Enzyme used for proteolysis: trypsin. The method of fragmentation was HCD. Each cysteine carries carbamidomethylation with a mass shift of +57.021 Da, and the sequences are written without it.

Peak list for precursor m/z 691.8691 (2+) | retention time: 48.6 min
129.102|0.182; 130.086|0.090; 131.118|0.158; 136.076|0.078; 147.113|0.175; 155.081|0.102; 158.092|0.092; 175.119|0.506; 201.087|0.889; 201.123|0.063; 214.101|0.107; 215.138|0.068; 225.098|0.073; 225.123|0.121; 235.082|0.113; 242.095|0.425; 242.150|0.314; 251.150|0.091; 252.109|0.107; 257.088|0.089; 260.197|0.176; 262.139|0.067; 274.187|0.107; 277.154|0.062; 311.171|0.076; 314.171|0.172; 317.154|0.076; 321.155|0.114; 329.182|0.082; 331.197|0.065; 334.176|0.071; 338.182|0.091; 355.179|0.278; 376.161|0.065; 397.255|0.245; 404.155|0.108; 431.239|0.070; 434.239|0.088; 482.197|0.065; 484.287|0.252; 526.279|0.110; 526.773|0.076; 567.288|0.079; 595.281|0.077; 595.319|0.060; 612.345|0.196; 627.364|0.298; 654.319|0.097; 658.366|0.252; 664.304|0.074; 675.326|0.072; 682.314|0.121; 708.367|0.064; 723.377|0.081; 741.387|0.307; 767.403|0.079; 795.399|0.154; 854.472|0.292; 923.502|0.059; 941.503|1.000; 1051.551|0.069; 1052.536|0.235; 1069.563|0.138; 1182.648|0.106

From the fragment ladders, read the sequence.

The precursor at m/z 691.8691, charge 2+, has a neutral mass of 1381.724 Da.

y series | from C-terminus | start H2O + H+ (19.018):
y1 147.113: +128.095 = K
y2 260.197: +113.084 = L/I
y3 397.255: +137.058 = H
y4 484.287: +87.032 = S
y5 612.345: +128.058 = Q
y6 741.387: +129.042 = E
y7 854.472: +113.085 = L/I
y8 941.503: +87.031 = S
y9 1069.563: +128.060 = Q
y10 1182.648: +113.085 = L/I
Last y -> MH+ (whole peptide): 200.08 = a gap, perhaps A + E

b series | from N-terminus | start H+ (1.007):
b2 201.087: +200.080 = a gap, perhaps A + E
b3 314.171: +113.084 = L/I

That gives {200.080}LQSLEQSHLK; these steps do not settle the rest. Leu and Ile weigh the same, so both are written L.

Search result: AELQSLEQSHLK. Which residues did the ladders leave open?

200.080 Da is AE, whose residues add up to 200.080.
Total: 1381.720 Da calculated, 1381.724 Da from the precursor.

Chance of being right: 99%
Peaks accounted for: 129.102 y1-H2O, 130.086 y1-NH3, 147.113 y1, 201.087 b2, 201.123 int. SL, 225.098 int. SH, 242.150 int. LQ, 251.150 int. HL, 260.197 y2, 311.171 int. LQS-H2O, 314.171 b3, 329.182 int. LQS, 338.182 int. SHL, 397.255 y3, 482.197 int. EQSH, 484.287 y4, 526.279 y9-H2O^2, 526.773 y9-NH3^2, 595.319 y5-NH3, 612.345 y5, 723.377 y6-H2O, 741.387 y6, 854.472 y7, 923.502 y8-H2O, 941.503 y8, 1051.551 y9-H2O, 1052.536 y9-NH3, 1069.563 y9, 1182.648 y10